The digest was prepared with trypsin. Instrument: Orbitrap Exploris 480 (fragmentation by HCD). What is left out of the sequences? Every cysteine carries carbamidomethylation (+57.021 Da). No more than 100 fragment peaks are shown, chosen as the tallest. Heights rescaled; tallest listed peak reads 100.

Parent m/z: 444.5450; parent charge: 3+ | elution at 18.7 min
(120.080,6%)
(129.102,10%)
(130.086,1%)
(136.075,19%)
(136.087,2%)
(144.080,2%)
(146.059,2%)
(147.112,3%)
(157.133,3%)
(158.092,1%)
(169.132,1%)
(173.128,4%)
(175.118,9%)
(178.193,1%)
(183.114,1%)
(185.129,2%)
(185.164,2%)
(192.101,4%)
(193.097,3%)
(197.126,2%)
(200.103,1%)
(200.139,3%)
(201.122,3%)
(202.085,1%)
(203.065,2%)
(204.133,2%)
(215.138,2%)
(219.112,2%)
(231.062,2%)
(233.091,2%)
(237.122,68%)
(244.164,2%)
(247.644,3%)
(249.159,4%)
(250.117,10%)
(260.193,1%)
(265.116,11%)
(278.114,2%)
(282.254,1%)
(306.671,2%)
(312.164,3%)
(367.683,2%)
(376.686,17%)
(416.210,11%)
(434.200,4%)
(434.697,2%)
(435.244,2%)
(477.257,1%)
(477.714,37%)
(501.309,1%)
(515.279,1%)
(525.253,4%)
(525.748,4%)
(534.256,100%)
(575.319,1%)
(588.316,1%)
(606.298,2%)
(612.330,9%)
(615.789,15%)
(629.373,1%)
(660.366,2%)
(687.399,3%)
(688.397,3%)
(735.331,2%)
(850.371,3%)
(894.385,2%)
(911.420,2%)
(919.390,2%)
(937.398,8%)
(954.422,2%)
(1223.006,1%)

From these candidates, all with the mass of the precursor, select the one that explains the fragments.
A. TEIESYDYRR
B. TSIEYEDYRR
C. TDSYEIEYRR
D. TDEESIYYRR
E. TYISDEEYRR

E fits best.

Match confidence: near certain, 99%
Peak identities:
imm Y 136.075
y1-NH3 158.092
int IS-CO 173.128
y1 175.118
int IS 201.122
int SD 203.065
a2 237.122
y3 2+ 247.644
b2 265.116
y4 2+ 312.164
y5-H2O 2+ 367.683
y5 2+ 376.686
y6 2+ 434.200
y3-NH3 477.257
y7 2+ 477.714
y8-H2O 2+ 525.253
y8-NH3 2+ 525.748
y8 2+ 534.256
y4-NH3 606.298
y9 2+ 615.789
y5-NH3 735.331
y6-NH3 850.371
y7-NH3 937.398
y7 954.422